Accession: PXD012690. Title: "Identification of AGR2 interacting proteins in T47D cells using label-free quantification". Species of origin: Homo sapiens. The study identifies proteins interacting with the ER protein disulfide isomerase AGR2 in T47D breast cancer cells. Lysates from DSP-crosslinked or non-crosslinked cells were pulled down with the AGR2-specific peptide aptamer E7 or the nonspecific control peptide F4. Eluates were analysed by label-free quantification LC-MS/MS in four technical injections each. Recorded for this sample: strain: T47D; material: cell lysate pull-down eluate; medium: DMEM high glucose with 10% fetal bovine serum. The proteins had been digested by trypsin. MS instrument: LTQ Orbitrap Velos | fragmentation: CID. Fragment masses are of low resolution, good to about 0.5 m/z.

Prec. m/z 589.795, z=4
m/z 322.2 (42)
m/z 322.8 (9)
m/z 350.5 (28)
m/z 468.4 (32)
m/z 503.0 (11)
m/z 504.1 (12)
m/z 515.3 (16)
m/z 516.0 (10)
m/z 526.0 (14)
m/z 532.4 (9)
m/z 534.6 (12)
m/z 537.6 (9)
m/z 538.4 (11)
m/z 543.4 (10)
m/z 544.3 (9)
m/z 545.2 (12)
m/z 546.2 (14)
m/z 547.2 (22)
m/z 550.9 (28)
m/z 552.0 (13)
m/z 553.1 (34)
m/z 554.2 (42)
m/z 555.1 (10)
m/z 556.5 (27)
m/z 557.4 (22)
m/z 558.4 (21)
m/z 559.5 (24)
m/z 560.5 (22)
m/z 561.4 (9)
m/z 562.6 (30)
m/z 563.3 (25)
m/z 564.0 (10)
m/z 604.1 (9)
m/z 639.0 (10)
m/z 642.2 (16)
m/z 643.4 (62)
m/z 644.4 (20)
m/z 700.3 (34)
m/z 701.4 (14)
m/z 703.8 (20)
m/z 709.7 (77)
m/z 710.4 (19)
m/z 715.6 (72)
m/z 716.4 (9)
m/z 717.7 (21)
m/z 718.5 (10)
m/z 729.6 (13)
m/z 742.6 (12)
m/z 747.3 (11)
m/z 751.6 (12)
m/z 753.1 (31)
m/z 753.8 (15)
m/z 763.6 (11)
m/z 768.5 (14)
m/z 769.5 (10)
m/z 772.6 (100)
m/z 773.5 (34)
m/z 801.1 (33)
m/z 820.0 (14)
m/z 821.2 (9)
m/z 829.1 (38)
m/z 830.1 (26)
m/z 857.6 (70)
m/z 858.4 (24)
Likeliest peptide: VLQHYQESDKGEELGPGNVQ[Deamidated]K, 0.50; alternatively VLQHYQESDKGEELGPGN[Deamidated]VQK, 0.35
From protein: Mitochondrial carrier homolog 2 (MTCH2, Q9Y6C9)
Species: Homo sapiens
Annotated peaks for the leading candidate:
546.2  y5
643.4  y6
322.2  y6^2+
700.3  y7
715.6  y19^3+
753.1  y20^3+
550.9  b9^2+
772.6  b13^2+
829.1  b14^2+
553.1  b14^3+
857.6  b15^2+
644.4  y6 iso1
701.4  y7 iso1